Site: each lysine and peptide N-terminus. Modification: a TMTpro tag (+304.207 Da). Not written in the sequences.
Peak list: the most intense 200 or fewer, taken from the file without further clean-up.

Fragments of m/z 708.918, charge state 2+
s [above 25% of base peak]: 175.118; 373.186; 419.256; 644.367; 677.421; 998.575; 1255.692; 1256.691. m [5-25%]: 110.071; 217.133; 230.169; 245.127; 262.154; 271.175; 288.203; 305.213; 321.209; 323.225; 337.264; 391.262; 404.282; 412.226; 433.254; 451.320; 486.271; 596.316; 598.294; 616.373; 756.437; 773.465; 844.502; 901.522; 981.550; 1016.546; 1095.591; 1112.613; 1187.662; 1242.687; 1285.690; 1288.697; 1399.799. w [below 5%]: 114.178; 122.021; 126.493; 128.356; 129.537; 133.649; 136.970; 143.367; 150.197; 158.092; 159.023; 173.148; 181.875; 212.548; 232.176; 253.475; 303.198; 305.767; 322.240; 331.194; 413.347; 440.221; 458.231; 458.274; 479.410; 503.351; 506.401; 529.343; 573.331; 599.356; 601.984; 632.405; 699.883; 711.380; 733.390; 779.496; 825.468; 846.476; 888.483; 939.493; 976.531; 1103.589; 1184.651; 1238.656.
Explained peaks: 158.092 y1-NH3; 175.118 y1; 217.133 int PF-CO; 245.127 int PF; 271.175 y2-NH3; 288.203 y2; 305.213 tag ion; 373.186 int PFQ; 391.262 a1; 419.256 b1; 486.271 int PFQI; 529.343 y4; 573.331 b3; 598.294 int PGAPFQ; 599.356 int PFQII; 616.373 a4; 644.367 b4; 756.437 y6-NH3; 773.465 y6; 844.502 y7; 888.483 b6; 901.522 y8; 981.550 y9-NH3; 998.575 y9; 1016.546 b7; 1112.613 b8-NH3
Possible identities: {"NPGAPFQIIR": 0.99}
PTMs: only the fixed ones
Backbone bonds with an ion: 8 of 9
Source protein: N-acetyltaurine hydrolase (Pter, Q60866)
Location: 205-214
Protein's organism: Mus musculus
Neutral mass: 1415.821 Da
Order taken from the database: P5-F6

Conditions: Taxon: Mus musculus. Recorded for this sample: strain: C57BL/6J; genotype: wild type; mixed in run: ages 6, 15, 24 and 30 months. The digesting enzyme was trypsin. Which instrument? Orbitrap Fusion Lumos.